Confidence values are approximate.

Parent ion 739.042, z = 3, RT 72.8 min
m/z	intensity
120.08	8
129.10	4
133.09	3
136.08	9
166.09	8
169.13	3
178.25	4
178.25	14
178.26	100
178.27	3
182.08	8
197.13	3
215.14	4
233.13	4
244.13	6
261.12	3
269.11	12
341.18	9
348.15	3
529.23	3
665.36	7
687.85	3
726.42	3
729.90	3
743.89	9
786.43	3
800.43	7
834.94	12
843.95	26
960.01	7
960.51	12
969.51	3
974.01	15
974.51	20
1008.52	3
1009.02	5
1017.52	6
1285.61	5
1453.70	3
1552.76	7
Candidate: ANDSGPRRYTIAALLSPYSY
Estimated probability: 90%
Mods: none
Formula: C99H151N27O31
Calculated mass: 2214.1069 Da
Intensity explained: 37%
Backbone bonds with an ion: 5 of 19
Protein match: Transthyretin (TTR, P02766)
Residues: 117-136
Residues whose order the peaks leave open: A1-L14, P17-Y18
Peak labels:
  136.08 immonium Y
  182.08 y1
  269.11 y2
  348.15 internal-SPY
  529.23 y4
  743.89 b14²⁺
  800.43 b15²⁺
  834.94 b16-H2O²⁺
  843.95 b16²⁺
  974.01 b18²⁺
  974.51 b18²⁺+i
  1008.52 b19-H2O²⁺
  1009.02 b19-NH3²⁺
  1017.52 b19²⁺

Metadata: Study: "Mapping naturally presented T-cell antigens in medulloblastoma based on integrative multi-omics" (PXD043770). The sample was taken from Homo sapiens. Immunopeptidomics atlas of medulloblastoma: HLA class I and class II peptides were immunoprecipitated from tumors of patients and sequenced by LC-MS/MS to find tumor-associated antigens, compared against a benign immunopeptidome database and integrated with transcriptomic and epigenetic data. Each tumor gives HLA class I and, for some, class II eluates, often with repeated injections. Conditions of this sample: material: brain tumor tissue; clinical group: medulloblastoma; extract: HLA class II immunoprecipitation (Tü39 and L243). Prep note: protease digestion skipped. Mass spectrometer: Orbitrap Fusion Lumos. Fragmentation method: HCD.